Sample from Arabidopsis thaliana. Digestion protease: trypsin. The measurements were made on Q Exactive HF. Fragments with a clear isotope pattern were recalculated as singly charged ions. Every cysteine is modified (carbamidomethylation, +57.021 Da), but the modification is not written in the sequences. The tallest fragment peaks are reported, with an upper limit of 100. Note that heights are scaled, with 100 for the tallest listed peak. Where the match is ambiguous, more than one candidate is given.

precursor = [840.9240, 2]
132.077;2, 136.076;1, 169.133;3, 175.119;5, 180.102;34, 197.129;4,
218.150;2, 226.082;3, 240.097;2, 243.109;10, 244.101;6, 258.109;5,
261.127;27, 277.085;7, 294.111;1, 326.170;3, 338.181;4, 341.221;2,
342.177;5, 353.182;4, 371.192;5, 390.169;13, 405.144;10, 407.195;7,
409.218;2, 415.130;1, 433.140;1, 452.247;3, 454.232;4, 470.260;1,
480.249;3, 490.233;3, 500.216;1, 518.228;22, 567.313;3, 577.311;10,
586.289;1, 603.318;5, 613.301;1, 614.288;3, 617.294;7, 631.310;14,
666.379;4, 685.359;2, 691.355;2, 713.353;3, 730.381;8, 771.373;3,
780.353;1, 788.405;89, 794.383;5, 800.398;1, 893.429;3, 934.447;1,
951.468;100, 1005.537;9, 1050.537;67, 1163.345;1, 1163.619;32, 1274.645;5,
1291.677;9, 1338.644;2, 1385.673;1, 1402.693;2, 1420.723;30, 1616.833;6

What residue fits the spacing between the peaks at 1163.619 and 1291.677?
It works out to 128.058, which fits glutamine (Q) (residue mass 128.059).

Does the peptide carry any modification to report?
Yes, it bears oxidation on M2.

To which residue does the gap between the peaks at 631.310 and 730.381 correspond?
The peaks are 99.071 apart, matching valine (V) with residue mass 99.068.

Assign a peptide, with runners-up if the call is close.
LM(+15.99)EQLVYPNPAAYR
P(correct): 0.99

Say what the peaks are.
y8 951.468
y7 788.405
y9 1050.537
y10 1163.619
y12 1420.723
b2 261.127
b4 518.228
b5 631.310
b3 390.169
y5 577.311
int. M(+15.99)EQ 405.144
y11 1291.677
b6 730.381
int. M(+15.99)E 277.085
a5 603.318
int. EQL 371.192
y11-NH3 1274.645
y1 175.119
int. EQ 258.109
b4-CH4SO 454.232
b2-CH4SO 197.129
b6-CH4SO 666.379
int. EQL-H2O 353.182
y2 338.181
a4 490.233
b3-CH4SO 326.170
b5-CH4SO 567.313
b5-NH3 614.288
b6-NH3 713.353
y7-NH3 771.373
y6 691.355
int. QLV 341.221
y3 409.218
int. EQ-H2O 240.097
b4-H2O 500.216
int. EQLV 470.260
y8-NH3 934.447
Y immonium 136.076
b5-H2O 613.301

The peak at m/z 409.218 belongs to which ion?
m/z 409.218: y3, the last 3 residues (AYR), charge 1+.